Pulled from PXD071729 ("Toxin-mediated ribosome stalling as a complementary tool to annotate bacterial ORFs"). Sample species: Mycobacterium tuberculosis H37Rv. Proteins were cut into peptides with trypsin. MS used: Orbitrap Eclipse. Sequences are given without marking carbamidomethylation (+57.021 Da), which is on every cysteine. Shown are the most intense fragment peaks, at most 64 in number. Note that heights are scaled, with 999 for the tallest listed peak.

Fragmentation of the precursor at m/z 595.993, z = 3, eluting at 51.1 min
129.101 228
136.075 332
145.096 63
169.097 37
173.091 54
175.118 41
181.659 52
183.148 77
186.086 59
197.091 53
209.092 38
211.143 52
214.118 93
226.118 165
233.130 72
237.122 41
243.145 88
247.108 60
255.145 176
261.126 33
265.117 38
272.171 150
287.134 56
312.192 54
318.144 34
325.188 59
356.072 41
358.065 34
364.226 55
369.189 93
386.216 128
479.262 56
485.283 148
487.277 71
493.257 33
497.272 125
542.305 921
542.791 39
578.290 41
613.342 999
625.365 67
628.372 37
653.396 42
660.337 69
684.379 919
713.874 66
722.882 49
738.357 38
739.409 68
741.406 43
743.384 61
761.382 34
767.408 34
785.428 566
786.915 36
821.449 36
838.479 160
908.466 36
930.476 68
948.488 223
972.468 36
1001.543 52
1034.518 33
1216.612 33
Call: VNKPLTGQYTAAGVNPR
Confidence: firm, 99%
Not ruled out: none found
Chemical formula: C78H128N24O24
Theoretical neutral mass: 1784.9533 Da
Explained intensity: 81%
Bond coverage: 12 of 16
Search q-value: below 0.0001
Protein: Large ribosomal subunit protein uL3 (rplC, P9WH87)
Position in protein: 62-78
Protein's organism: Mycobacterium tuberculosis
Precursor neutral mass: 1784.957 Da
Ions assigned: 136.08: imm(Y), 145.10: internal-TA-28, 173.09: internal-TA, 175.12: y1, 183.15: internal-PL-28, 186.09: internal-GQ, 197.09: b2-17, 211.14: internal-PL, 214.12: b2, 237.12: internal-YT-28, 243.15: y4^2, 247.11: internal-YT-18, 255.15: y2-17, 265.12: internal-YT, 272.17: y2, 287.13: internal-TGQ, 312.19: internal-PLT, 325.19: b3-17, 369.19: y3-17, 386.22: y3, 485.28: y4, 497.27: internal-PLTGQ, 542.31: y5, 542.79: b10-18^2, 613.34: y6, 653.40: b6, 660.34: internal-PLTGQY, 684.38: y7, 713.87: y14-18^2, 722.88: y14^2, 767.41: y8-18, 785.43: y8, 821.45: b8-17, 838.48: b8, 930.48: y9-18, 948.49: y9, 1001.54: b9, 1216.61: y12-18